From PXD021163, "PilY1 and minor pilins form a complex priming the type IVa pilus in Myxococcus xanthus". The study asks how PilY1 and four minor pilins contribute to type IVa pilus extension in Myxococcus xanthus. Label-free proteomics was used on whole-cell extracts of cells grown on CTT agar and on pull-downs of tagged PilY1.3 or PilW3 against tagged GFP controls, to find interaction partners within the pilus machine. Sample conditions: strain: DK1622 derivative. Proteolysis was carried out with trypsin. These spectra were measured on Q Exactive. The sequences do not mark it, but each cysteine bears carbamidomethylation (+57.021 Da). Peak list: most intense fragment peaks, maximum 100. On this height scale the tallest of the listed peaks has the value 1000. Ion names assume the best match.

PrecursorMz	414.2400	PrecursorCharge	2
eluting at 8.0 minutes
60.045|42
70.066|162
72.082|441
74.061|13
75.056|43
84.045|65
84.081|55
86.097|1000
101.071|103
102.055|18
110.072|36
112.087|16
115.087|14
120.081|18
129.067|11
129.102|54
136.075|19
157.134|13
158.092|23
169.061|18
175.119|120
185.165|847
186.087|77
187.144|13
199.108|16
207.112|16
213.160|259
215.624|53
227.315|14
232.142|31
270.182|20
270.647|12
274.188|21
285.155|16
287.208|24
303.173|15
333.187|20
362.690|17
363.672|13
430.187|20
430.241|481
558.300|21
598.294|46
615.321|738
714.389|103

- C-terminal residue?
  Arginine, written R.

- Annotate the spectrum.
  175.119 (y1) | 232.142 (y2) | 333.187 (y3) | 430.241 (y4) | 215.624 (y4 2+) | 558.300 (y5) | 615.321 (y6) | 714.389 (y7) | 213.160 (b2) | 270.182 (b3) | 158.092 (y1-NH3) | 207.112 (y4-NH3 2+) | 270.647 (y5-H2O 2+) | 598.294 (y6-NH3) | 185.165 (a2) | 186.087 (internal-GQ) | 199.108 (internal-PT) | 285.155 (internal-VGQ) | 70.066 (Imm-P) | 72.082 (Imm-V) | 74.061 (Imm-T) | 84.045 (Imm-Q-NH3) | 86.097 (Imm-L/I) | 101.071 (Imm-Q) | 112.087 (Imm-R-NH3)

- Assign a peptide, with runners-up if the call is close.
  LVGQPTGR (99%)

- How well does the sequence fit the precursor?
  Since the calculated m/z is 414.2403, the error works out to -0.8 ppm.

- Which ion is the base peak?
  Peak m/z 86.097 -> Imm-L/I: the immonium ion of leucine or isoleucine.

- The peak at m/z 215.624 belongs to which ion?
  The peak at m/z 215.624 comes from y4 2+, that is, the last 4 residues (PTGR), charge 2+.